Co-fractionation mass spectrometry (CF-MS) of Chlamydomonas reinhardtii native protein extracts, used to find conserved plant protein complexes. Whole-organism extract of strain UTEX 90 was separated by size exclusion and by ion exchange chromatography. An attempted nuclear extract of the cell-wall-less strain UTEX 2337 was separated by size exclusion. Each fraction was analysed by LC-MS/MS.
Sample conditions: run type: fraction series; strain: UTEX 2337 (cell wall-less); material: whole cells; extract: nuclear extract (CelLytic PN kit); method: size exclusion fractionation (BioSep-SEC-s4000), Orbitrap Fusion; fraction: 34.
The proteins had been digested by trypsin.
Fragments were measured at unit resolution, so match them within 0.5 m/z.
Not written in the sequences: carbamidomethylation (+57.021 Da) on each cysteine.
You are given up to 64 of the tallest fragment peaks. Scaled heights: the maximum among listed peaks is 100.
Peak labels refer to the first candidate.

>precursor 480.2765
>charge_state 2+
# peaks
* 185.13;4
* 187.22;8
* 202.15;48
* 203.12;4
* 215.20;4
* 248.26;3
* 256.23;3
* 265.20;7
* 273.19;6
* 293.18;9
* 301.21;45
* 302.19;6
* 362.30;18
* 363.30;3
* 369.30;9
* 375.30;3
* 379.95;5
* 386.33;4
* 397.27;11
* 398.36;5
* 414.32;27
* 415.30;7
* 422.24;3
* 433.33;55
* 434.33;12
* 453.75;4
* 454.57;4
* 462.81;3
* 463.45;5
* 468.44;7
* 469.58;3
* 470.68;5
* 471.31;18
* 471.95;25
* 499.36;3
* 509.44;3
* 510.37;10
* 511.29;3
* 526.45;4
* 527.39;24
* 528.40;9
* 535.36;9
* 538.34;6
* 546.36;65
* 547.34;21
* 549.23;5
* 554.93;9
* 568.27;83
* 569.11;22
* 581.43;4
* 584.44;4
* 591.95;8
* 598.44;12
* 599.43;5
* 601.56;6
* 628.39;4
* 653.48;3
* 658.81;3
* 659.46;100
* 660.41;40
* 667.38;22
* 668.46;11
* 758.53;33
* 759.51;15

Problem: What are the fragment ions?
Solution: y_2+ +TK 248.26 | y_4+ +KG 433.33 | y_5+ +I 546.36 | y_6+ +L 659.46 | b_2+ +AD 187.22 | b_3+ +N 301.21 | b_4+ +L 414.32 | b_5+ +I 527.39 | b_4-NH3+ 397.27 | b_5-NH3+ 510.37 | a_3+ 273.19 | a_5+ 499.36 | precursor-H2O++ 471.31 | y_4+ iso1 434.33 | b_5-NH3+ iso1 511.29 | y_5+ iso1 547.34 | y_6+ iso1 660.41

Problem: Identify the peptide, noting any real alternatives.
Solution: ADNLIKGTK, probability 95%

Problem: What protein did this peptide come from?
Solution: inositol-3-phosphate synthase (CHLRE_03g180250v5, A8IDE6), residues 191 to 199.

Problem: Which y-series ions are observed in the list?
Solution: y2, y4, y5 and y6.

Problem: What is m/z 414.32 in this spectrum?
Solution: Identity of m/z 414.32: b_4+ - the first 4 residues (ADNL), charge 1+.